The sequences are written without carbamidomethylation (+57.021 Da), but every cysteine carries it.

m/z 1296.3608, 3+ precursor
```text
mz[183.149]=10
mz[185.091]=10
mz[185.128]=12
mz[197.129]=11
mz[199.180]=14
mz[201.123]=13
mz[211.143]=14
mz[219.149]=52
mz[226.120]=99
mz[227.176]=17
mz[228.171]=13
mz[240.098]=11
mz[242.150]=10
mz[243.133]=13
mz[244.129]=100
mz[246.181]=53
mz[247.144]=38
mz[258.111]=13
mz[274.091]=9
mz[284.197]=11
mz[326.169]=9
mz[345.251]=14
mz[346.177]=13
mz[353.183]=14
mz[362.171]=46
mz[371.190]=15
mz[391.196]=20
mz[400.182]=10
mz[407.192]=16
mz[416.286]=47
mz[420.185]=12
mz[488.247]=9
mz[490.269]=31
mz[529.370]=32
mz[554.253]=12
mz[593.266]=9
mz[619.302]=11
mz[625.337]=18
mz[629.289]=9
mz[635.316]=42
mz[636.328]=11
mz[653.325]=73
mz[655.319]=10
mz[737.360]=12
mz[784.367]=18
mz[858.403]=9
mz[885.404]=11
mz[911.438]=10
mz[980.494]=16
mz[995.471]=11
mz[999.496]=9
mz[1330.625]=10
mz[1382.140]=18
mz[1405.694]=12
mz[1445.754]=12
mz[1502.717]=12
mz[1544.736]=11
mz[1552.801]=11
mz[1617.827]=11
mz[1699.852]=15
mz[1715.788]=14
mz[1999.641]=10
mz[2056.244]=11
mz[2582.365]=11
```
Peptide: VFDKYMTISGFQIEETIDRETSGNLEQLLLAVVK (confidence 90%)
Calculated monoisotopic mass: 3886.0074 Da
Mass error: +13.7 ppm
Share of listed intensity explained: 48%
Protein: Annexin (ANXA5, A0ABI7XV86)
Location: 211-244
Order not shown by the fragments: V1-F2, T7-E26, Q27-L29, V33-K34
Marked peaks:
219.149 → a2
228.171 → y2-H2O
246.181 → y2
247.144 → b2
284.197 → int(LAV)
345.251 → y3
346.177 → int(MTI)
353.183 → int(QIE-H2O)
362.171 → b3
371.190 → int(QIE)
391.196 → int(FDK)
407.192 → int(DKY)
416.286 → y4
420.185 → int(SGFQ)
490.269 → b4
529.370 → y5
625.337 → a5
635.316 → b5-H2O
653.325 → b5
784.367 → b6
980.494 → b8-H2O
1502.717 → b26^2

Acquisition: Source species: Felis catus. Resource study building a PeptideAtlas of the domestic cat proteome from immortalized feline cell lines, several tissues and serum using DDA proteomics. Tissues come from a single healthy cat, acquired as technical replicate runs; the aim is identification coverage, not comparison between groups. Tissue homogenized in 8 M urea, reduced (TCEP), alkylated (iodoacetamide), trypsin digested, C18 cleaned; nanoLC DDA on Q Exactive HF, mostly 4 h gradients, three replicate runs per tissue. Conditions of this sample: material: brain tissue; health: healthy. The protein sample was treated with trypsin for digestion. How were the spectra acquired? On Q Exactive HF, using HCD.